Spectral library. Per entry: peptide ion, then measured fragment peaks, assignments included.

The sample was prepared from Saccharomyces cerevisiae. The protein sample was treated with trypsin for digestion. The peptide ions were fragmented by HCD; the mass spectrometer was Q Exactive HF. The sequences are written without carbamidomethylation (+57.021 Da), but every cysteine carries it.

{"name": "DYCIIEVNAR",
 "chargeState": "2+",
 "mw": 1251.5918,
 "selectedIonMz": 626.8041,
 "peakList": [[87.056, 557, "immonium N"], [87.100, 475], [88.040, 399, "a1"], [101.071, 1627], [102.055, 529, "immonium E"], [107.050, 426], [110.072, 2316], [112.088, 386, "immonium R-NH3"], [120.081, 2456], [129.066, 825], [129.103, 1260], [130.086, 689], [133.043, 6636, "immonium C(cam)"], [136.076, 3296, "immonium Y"], [143.118, 885], [146.060, 637], [147.113, 1051], [156.077, 1267], [158.092, 617, "y1-NH3"], [159.077, 410], [159.091, 441], [171.149, 649], [173.129, 1534], [174.054, 646], [175.037, 837], [175.119, 3169, "y1"], [183.113, 1046], [191.081, 461], [200.139, 495], [201.124, 2500, "int EV-CO"], [205.047, 584], [215.139, 530, "int IE-CO"], [229.119, 754, "int EV"], [233.092, 644], [241.086, 531], [243.134, 700, "int IE"], [244.093, 1530], [246.127, 3533, "int CI-CO"], [246.153, 492, "y2"], [251.102, 7251, "a2"], [270.144, 407], [274.122, 980, "int CI"], [279.096, 1840, "b2"], [296.123, 1311], [343.169, 844, "y3-NH3"], [348.118, 3501], [360.198, 1002, "y3"], [439.127, 3098, "b3"], [459.267, 3093, "y4"], [460.255, 1079], [554.260, 439], [588.214, 399], [588.311, 4351, "y5"], [590.748, 1176], [597.191, 449], [608.753, 1333], [644.763, 4302], [701.394, 10000, "y6"], [750.857, 507], [753.354, 419], [814.476, 4368, "y7"], [895.436, 797], [974.511, 2123, "y8"], [1097.509, 399]]}
Estimated confidence: firm

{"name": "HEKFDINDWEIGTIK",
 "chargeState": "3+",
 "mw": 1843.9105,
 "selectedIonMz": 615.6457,
 "peakList": [[129.102, 8750, "y1-H2O"], [130.066, 4780], [130.086, 4663, "y1-NH3"], [132.081, 1663], [136.076, 4377], [147.113, 8647, "y1"], [157.133, 1400], [159.092, 10000, "immonium W"], [171.113, 1306, "int IG"], [173.129, 1331], [175.119, 3284], [187.144, 1627, "int TI-CO"], [201.123, 7080, "y4-NH3²⁺"], [213.091, 1704], [215.139, 1963, "int TI"], [228.134, 1923, "int IN"], [233.164, 1647], [239.114, 2104, "a2"], [240.134, 1322], [249.098, 2286, "b2-H2O"], [254.151, 2067, "int IGT-H2O"], [260.197, 2747, "y2"], [267.109, 5884, "b2"], [268.060, 1537], [272.162, 1588, "int IGT"], [281.103, 2190], [302.112, 2020, "int DW"], [306.150, 1797], [329.153, 2993, "b5²⁺"], [343.162, 1582, "int DIN"], [361.245, 1658, "y3"], [365.183, 1918], [371.107, 3696], [371.697, 6553], [383.194, 1445], [400.255, 1910, "y4-H2O"], [403.232, 1359], [415.226, 1383, "y7-NH3²⁺"], [418.267, 6421, "y4"], [500.231, 1884, "b8²⁺"], [524.260, 1840, "b4-H2O"], [531.352, 7114, "y5"], [537.766, 1479], [568.745, 1307], [570.760, 1559], [585.293, 2607], [598.323, 2222], [606.803, 2126], [639.290, 2410, "b5-H2O"], [642.383, 1989, "y6-H2O"], [657.295, 5591, "b5"], [660.391, 5801, "y6"], [700.412, 1829], [703.367, 1530], [750.356, 1559], [754.324, 1970], [770.380, 1312, "b6"], [780.378, 1410], [846.467, 4465, "y7"], [889.443, 1660], [961.491, 3318, "y8"], [999.436, 2197, "b8"], [1003.468, 1321], [1075.529, 2761, "y9"]]}
Estimated confidence: firm

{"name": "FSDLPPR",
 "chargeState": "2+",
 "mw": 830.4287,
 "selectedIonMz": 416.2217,
 "peakList": [[60.045, 130, "immonium S"], [70.066, 901, "immonium P"], [72.082, 326], [84.081, 305], [86.097, 1379, "immonium L/I"], [103.055, 117], [110.072, 106], [112.087, 180, "immonium R-NH3"], [120.081, 10000, "immonium F"], [129.103, 320], [130.087, 130], [136.076, 200], [147.113, 160], [158.092, 117, "y1-NH3"], [159.093, 100], [162.092, 721], [173.128, 165], [175.119, 1163, "y1"], [189.103, 117], [201.124, 279], [207.113, 1626, "a2"], [211.146, 114, "int LP"], [212.140, 130], [217.099, 286, "b2-H2O"], [221.108, 247], [221.135, 588], [235.108, 313, "b2"], [255.146, 232, "y2-NH3"], [272.054, 102], [272.172, 350, "y2"], [309.193, 159], [332.080, 103], [332.123, 676, "b3-H2O"], [350.135, 581, "b3"], [351.214, 215, "y3-H2O"], [352.198, 759, "y3-NH3"], [369.225, 2180, "y3"], [369.278, 104], [369.880, 128], [379.872, 106], [398.835, 391], [482.309, 2712, "y4"], [495.266, 121], [597.338, 859, "y5"], [666.354, 117, "y6-H2O"], [684.368, 1003, "y6"]]}
Estimated confidence: firm

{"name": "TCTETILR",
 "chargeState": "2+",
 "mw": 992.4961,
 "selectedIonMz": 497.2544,
 "peakList": [[70.066, 1711], [72.081, 1135], [74.061, 5073, "a1"], [75.056, 400], [84.045, 1440, "immonium E-H2O"], [84.081, 1649], [86.097, 6719, "immonium L/I"], [101.071, 1534], [102.055, 550, "immonium E"], [110.072, 1186], [112.087, 432, "immonium R-NH3"], [116.071, 361], [119.082, 10000], [120.081, 1548], [129.066, 354], [129.103, 2585], [130.086, 560], [133.043, 918, "immonium C(cam)"], [136.076, 4287], [143.081, 367], [145.097, 1714], [147.112, 1039], [153.066, 605], [158.092, 489, "y1-NH3"], [171.077, 930], [175.119, 3928, "y1"], [185.092, 353], [185.165, 1354], [187.144, 508, "int TI-CO"], [210.022, 631], [213.087, 466, "int TE-H2O"], [215.140, 390, "int TI"], [220.124, 1746], [227.048, 1475], [231.097, 656, "int TE"], [234.091, 1444, "a2"], [249.160, 1187], [254.114, 435], [258.144, 356], [262.085, 2090, "b2"], [271.176, 1104, "y2-NH3"], [272.124, 578], [276.155, 363], [288.203, 1493, "y2"], [311.136, 402], [314.136, 731, "int TET-H2O"], [329.146, 353], [332.147, 814, "int TET"], [379.196, 373], [392.220, 504], [401.288, 933, "y3"], [427.216, 420], [450.823, 352], [502.334, 3870, "y4"], [549.300, 380], [613.369, 889, "y5-H2O"], [631.377, 2957, "y5"], [645.333, 361], [688.396, 688], [714.410, 495, "y6-H2O"], [717.379, 541], [732.424, 7363, "y6"], [783.437, 366], [892.450, 669, "y7"]]}
Estimated confidence: firm

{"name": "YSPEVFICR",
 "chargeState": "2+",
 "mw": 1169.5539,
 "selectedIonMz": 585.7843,
 "peakList": [[84.045, 844, "immonium E-H2O"], [84.082, 1808], [86.097, 10000, "immonium L/I"], [87.056, 540], [90.885, 460], [98.061, 473], [101.072, 566], [102.056, 997, "immonium E"], [110.072, 894], [112.088, 597, "immonium R-NH3"], [116.071, 809], [120.081, 7554, "immonium F"], [129.103, 2043], [130.086, 505], [136.076, 8682, "immonium Y"], [143.118, 1486], [147.113, 1486], [157.097, 1481, "int SP-CO"], [158.093, 757, "y1-NH3"], [159.078, 485], [159.092, 667], [171.113, 661], [173.129, 1143], [175.119, 3872, "y1"], [178.054, 735], [178.087, 1022], [183.114, 634], [185.093, 1527, "int SP"], [185.165, 702], [187.144, 623], [193.082, 796], [197.128, 677], [199.108, 3828, "int PE-CO"], [201.124, 1414], [204.134, 488], [207.113, 428], [211.146, 736], [215.139, 726], [223.108, 2974, "a2"], [227.103, 5020, "int PE"], [227.179, 500], [271.177, 606], [298.178, 915], [299.173, 1042], [318.124, 1030, "y2-NH3"], [326.173, 1495, "int PEV"], [335.150, 1158, "y2"], [425.033, 938], [448.233, 1434, "y3"], [460.739, 950, "y7²⁺"], [473.240, 633, "int PEVF"], [519.089, 571], [569.335, 523], [578.274, 509, "y4-NH3"], [595.302, 3733, "y4"], [694.372, 5527, "y5"], [743.314, 490], [749.133, 754], [749.279, 544], [773.385, 898], [805.395, 809], [823.416, 3887, "y6"], [872.451, 520], [920.467, 2399, "y7"]]}
Estimated confidence: firm

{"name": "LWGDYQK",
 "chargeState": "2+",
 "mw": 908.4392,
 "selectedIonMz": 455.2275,
 "peakList": [[70.066, 1443], [72.082, 1111], [84.045, 681, "immonium Q-NH3"], [84.081, 1366, "immonium K-NH3"], [86.097, 10000, "immonium L/I"], [87.056, 274], [101.072, 681, "immonium Q"], [102.056, 476], [107.050, 242], [110.072, 637], [113.108, 386], [120.081, 1066], [129.103, 1664, "y1-H2O"], [130.065, 704], [130.087, 712, "y1-NH3"], [132.081, 654], [133.043, 284], [136.065, 255], [136.076, 3909, "immonium Y"], [141.102, 5659], [147.113, 1176, "y1"], [159.092, 1505, "immonium W"], [169.098, 526], [170.061, 373], [175.119, 401], [181.097, 467], [185.165, 273], [187.087, 1139], [227.155, 300], [240.135, 361], [241.086, 1935], [257.162, 581, "y2-H2O"], [258.144, 1071, "y2-NH3"], [272.176, 1941, "a2"], [275.172, 453, "y2"], [292.129, 937, "int YQ"], [300.170, 428, "b2"], [305.183, 277], [336.118, 550, "int GDY"], [342.109, 258], [353.145, 429], [359.134, 539, "int WGD"], [371.188, 273], [379.653, 1792], [379.699, 1255], [380.146, 669], [381.620, 335], [387.644, 267], [390.171, 372, "y6-NH3²⁺"], [391.674, 537], [392.702, 422], [400.704, 248], [401.710, 1420], [402.698, 718], [403.616, 462], [409.715, 721], [422.721, 357], [424.713, 588], [431.725, 617], [438.237, 1128, "y3"], [494.205, 256], [610.284, 2532, "y5"], [748.667, 283], [796.366, 1022, "y6"]]}
Estimated confidence: firm